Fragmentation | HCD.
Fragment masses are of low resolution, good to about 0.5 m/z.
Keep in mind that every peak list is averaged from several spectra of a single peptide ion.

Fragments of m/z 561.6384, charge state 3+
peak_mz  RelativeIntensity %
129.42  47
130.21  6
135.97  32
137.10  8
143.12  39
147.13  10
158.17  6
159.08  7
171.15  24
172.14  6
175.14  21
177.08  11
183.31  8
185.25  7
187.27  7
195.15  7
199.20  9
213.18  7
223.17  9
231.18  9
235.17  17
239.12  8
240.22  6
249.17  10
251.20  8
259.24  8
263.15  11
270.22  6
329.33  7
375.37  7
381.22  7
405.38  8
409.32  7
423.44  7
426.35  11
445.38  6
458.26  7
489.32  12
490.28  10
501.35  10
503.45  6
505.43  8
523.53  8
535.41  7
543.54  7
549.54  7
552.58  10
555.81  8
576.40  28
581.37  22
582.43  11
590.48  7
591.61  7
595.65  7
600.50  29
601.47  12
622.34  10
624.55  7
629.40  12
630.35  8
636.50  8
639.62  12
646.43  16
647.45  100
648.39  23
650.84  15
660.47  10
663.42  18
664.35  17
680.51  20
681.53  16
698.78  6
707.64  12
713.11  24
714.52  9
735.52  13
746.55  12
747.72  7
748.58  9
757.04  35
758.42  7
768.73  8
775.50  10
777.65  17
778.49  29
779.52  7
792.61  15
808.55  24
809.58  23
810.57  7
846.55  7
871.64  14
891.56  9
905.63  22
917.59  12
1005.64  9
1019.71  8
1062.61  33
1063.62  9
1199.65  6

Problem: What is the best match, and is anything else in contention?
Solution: AVVLTHGNLMASNVTR
Posterior probability: 99%

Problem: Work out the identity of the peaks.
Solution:
y1	175.14
y3	375.37
y4	489.32
y5	576.40
y6	647.45
y7	778.49
y8	891.56
y9	1005.64
y9²⁺	503.45
y10	1062.61
y11	1199.65
y11²⁺	600.50
y12²⁺	650.84
y13²⁺	707.64
y14²⁺	757.04
b2	171.15
b3	270.22
b3²⁺	135.97
b8	792.61
b9	905.63
y1-NH3	158.17
y2-NH3	259.24
y6-H2O	629.40
b7-H2O	660.47
a2	143.12
y6+i	648.39
y7+i	779.52
y10+i	1063.62

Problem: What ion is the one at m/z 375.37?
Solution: That peak, m/z 375.37, is y3: the last 3 residues (VTR), charge 1+.

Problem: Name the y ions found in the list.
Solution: y1, y3, y4, y5, y6, y7, y8, y9, y10, y11, y12, y13 and y14.